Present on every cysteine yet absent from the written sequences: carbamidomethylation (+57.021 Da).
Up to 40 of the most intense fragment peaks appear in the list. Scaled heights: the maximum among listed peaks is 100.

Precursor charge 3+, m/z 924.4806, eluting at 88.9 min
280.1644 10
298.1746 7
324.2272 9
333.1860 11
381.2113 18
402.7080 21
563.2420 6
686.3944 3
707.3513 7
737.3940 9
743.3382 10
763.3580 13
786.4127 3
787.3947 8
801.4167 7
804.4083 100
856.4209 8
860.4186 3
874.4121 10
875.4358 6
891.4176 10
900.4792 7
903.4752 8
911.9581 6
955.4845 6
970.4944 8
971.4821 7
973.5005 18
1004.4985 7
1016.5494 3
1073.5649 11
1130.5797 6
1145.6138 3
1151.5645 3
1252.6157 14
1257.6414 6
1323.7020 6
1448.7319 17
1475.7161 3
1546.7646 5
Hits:
#1 AELEQLANQLNVPVTFLQSIDDGTR, 0.90
Modifications: none
Molecular formula: C120H195N33O42
Error: +2.2 ppm
Bond coverage: 8 of 24
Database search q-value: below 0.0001
From protein: Glycosyl transferase family 1 domain-containing protein (PTTT1_LOCUS42283, A0A8J9TB26)
Position in protein: 82-106
Organism: Phaeodactylum tricornutum
Observed mass: 2770.420 Da
Order taken from the database: A1-V12, P13-V14, S19-I20, G23-R25
Fragment ions: 280.16 internal PVT-18, 298.17 internal PVT, 333.19 y3, 563.24 y5, 763.36 y7, 891.42 y8, 1004.50 y9, 1151.56 y10, 1252.62 y11, 1323.70 b12, 1448.73 y13

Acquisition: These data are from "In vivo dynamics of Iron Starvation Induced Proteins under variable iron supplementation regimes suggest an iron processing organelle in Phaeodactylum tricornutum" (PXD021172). The sample under study is from Phaeodactylum tricornutum. Sample details: material: cells. Cleaved with trypsin. Instrument used: Q Exactive Plus.